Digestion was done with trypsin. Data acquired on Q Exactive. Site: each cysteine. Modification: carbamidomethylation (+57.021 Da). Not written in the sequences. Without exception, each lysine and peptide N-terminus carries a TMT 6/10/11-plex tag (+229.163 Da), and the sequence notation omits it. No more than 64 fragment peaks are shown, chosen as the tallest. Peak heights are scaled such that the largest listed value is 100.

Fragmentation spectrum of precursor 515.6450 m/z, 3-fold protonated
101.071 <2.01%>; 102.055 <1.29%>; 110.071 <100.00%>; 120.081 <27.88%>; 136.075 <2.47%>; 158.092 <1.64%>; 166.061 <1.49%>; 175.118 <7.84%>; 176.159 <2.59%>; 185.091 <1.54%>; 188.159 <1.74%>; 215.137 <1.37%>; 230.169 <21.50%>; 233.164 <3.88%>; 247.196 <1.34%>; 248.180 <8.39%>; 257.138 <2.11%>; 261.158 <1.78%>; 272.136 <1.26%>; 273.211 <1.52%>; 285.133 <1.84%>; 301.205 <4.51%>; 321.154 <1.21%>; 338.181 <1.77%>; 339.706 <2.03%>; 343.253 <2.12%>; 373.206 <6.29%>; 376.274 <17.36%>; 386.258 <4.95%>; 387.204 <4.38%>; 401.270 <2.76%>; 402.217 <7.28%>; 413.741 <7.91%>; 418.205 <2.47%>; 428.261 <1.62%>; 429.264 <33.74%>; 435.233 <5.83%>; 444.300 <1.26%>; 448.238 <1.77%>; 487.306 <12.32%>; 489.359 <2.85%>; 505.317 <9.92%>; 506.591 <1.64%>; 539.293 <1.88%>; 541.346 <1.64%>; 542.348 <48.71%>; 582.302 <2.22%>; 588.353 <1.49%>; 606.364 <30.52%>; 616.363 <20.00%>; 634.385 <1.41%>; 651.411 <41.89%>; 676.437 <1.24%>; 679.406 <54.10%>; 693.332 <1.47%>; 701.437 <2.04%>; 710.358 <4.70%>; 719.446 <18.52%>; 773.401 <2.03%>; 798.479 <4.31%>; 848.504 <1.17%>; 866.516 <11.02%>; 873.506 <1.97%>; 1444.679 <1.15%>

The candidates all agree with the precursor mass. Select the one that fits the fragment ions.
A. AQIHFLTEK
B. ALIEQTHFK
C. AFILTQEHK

Option A. Matched b and y fragment ions: 10 for A, 2 for B and 2 for C.

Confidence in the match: 99%
Annotation: 376.274 y1, 505.317 y2, 606.364 y3, 719.446 y4, 866.516 y5, 301.205 b1, 429.264 b2, 542.348 b3, 679.406 b4, 413.741 b5²⁺, 487.306 y2-H2O, 588.353 y3-H2O, 701.437 y4-H2O, 848.504 y5-H2O, 273.211 a1, 401.270 a2, 651.411 a4, 215.137 internal LT, 233.164 internal FL-CO, 257.138 internal HF-CO, 261.158 internal FL, 285.133 internal HF, 101.071 imm. Q, 102.055 imm. E, 110.071 imm. H, 120.081 imm. F, 230.169 cleaved tag